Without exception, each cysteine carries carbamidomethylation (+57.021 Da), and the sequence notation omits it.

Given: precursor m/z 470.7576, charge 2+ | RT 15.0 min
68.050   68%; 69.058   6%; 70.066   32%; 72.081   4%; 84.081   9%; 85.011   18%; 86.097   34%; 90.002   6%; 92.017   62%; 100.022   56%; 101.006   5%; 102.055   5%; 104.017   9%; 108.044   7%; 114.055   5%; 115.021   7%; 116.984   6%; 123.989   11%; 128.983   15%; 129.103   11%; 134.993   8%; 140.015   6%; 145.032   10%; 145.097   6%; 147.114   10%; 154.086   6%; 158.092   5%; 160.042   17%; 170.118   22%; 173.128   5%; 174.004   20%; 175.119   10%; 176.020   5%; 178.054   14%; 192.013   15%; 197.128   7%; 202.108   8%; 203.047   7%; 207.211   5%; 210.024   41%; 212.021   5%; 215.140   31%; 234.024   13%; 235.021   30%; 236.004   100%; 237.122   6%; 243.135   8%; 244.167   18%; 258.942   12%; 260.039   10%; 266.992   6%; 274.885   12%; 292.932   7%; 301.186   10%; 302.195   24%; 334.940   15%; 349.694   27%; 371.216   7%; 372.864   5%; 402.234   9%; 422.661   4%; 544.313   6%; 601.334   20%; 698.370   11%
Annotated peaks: y1 +K = 147.114; y2 +P = 244.167; y3 +G = 301.186; y4 +T = 402.234; y6 +AA = 544.313; y7 +G = 601.334; y8^2 +P = 349.694; b2 +LE = 243.135; y1-H2O = 129.103; a2 = 215.140; imm(P) = 70.066; imm(K-NH3) = 84.081; imm(L/I) = 86.097; imm(E) = 102.055
Best hit: LEPGAATGPK
How sure: very high, 99%
Mods: none | Elemental formula: C41H69N11O14 | Calculated mass: 939.5025 Da | Precursor error: -2.0 ppm | Bond coverage: 7 of 9 | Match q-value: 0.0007 | Protein's organism: Mus musculus | Observed mass: 939.501 Da | Order taken from the database: L1-E2

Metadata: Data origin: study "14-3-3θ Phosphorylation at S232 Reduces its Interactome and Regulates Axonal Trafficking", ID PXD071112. Source organism: Mus musculus. Sample conditions: material: cerebral cortex; genotype: Cre control; sex: male; time: 3 months of age; extract: anti-14-3-3θ immunoprecipitation. Proteolysis was carried out with trypsin. For these measurements the instrument was LTQ Orbitrap Velos and fragmentation was done by HCD.